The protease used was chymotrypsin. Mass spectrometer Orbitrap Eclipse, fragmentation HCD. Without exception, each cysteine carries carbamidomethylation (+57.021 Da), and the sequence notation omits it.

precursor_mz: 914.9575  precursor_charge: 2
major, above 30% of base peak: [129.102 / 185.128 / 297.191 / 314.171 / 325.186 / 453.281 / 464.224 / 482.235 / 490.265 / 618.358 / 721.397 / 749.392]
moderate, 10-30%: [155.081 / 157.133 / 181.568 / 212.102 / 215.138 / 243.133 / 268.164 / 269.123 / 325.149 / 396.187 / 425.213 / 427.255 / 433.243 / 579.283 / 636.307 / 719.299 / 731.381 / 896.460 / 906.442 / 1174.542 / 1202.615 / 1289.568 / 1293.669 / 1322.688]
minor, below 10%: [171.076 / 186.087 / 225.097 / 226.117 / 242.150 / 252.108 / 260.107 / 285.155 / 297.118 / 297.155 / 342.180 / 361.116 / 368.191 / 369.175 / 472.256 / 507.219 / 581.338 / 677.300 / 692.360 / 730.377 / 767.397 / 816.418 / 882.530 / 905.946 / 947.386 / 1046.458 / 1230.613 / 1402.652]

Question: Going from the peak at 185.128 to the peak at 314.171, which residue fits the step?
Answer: Here the gap is 129.043, a match for glutamate (E) with its residue mass of 129.043.

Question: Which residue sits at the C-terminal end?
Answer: Y = tyrosine.

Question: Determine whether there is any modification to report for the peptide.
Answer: No.

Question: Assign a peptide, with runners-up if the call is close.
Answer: AIELLDKVNNPDHSTY
Confidence in the match: 0.99

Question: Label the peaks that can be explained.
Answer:
ion	m/z
b3	314.171
b2	185.128
a2	157.133
b4	427.255
y6	719.299
y11	1289.568
y10	1174.542
b12	1322.688
precursor-17^2	906.442
y12	1402.652
y4	507.219
y8	947.386
y9	1046.458
precursor-18^2	905.946
b8	882.530
b13^2	730.377

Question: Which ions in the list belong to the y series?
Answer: y4, y6, y8, y9, y10, y11 and y12.

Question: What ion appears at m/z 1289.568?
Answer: That's y11 at m/z 1289.568, in other words the last 11 residues (DKVNNPDHSTY), charge 1+.